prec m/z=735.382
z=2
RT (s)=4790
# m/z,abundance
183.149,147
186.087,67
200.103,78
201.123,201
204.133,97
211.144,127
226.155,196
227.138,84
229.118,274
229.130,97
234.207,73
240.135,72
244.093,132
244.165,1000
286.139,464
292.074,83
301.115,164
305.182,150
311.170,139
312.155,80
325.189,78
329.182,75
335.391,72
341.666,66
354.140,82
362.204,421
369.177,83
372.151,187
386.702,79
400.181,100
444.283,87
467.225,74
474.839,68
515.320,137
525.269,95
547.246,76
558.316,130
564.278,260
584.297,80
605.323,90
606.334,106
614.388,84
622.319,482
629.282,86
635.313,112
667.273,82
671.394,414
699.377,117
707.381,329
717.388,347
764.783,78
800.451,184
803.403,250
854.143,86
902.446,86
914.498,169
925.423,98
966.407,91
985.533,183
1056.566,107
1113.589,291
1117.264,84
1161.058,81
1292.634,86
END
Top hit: LDGAGAANGEVASIPK - near certain
Elemental formula: C62H104N18O23 | Calculated mass: 1468.7522 Da | Backbone bonds with an ion: 11 of 15 | Source protein: Carotenoid phi-ring synthase (crtU, Q8KFK3) | Observed mass: 1468.749 Da | Stretches of unproven order: L1-D2, G9-E10, S13-I14, P15-K16
Peak identities:
y2 +PK: 244.165
y4 +SI: 444.283
y5 +A: 515.320
y6 +V: 614.388
y8 +GE: 800.451
y9 +N: 914.498
y10 +A: 985.533
y11 +A: 1056.566
y12 +G: 1113.589
b2 +LD: 229.118
b3 +G: 286.139
y2-18: 226.155
y2-17: 227.138
b6-18: 467.225
a2: 201.123
int. GAG: 186.087
int. AGA: 200.103
int. DGA: 244.093
int. NGE: 301.115
int. ANGE: 372.151
int. NGEV: 400.181

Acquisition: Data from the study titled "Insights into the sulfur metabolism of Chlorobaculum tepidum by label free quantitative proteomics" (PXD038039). The sample analysed here came from Chlorobaculum tepidum TLS. Sample conditions: material: whole cell lysate; time: 40 hours post incubation. Protease used: trypsin. The fragments were produced by HCD.